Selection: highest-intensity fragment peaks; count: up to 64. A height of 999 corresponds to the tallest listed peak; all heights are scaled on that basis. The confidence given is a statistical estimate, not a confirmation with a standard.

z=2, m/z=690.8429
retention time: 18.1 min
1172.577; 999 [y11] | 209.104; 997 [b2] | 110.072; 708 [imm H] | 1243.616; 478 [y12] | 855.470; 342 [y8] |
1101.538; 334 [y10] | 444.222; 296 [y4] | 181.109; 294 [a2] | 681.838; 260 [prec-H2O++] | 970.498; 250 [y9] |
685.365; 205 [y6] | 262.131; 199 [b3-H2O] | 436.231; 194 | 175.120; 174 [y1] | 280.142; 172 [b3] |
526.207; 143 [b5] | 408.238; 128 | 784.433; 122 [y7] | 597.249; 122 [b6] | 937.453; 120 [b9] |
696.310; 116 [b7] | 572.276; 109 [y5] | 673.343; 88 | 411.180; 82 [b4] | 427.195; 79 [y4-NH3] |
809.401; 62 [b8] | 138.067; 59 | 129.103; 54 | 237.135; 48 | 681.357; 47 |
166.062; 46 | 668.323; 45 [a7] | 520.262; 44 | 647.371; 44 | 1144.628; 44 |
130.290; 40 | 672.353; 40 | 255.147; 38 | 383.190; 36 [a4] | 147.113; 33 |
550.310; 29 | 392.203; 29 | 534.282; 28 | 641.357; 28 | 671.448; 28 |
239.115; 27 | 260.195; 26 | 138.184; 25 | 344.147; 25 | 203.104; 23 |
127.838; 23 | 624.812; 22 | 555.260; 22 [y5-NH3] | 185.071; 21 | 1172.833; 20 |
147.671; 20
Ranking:
#1 HAAMDAVLQPGDR (secure)
Molecular formula: C57H93N19O19S
Calculated mass: 1379.6616 Da
Error: +7.0 ppm
Matched intensity: 84%
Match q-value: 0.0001
Protein match: Sulfur carrier protein ThiS (Thiamine biosynthesis) (SAMN02745219_01162, A0A1M6EA32)
Measured neutral mass: 1379.671 Da

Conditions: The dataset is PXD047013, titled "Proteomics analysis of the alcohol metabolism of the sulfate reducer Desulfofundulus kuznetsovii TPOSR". The sample originates from Desulfofundulus sp. TPOSR. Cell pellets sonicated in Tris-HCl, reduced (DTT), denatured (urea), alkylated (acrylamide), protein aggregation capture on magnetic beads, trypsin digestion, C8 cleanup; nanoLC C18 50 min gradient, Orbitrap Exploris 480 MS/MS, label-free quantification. Sample details: strain: TPOSR (DSM 110707); genome: GCF_011393055.1; material: cells; treatment: lactate (20 mM) as electron donor; time: mid-exponential phase. Digestion enzyme: trypsin. The instrument in this experiment was Orbitrap Exploris 480; ions were fragmented by HCD.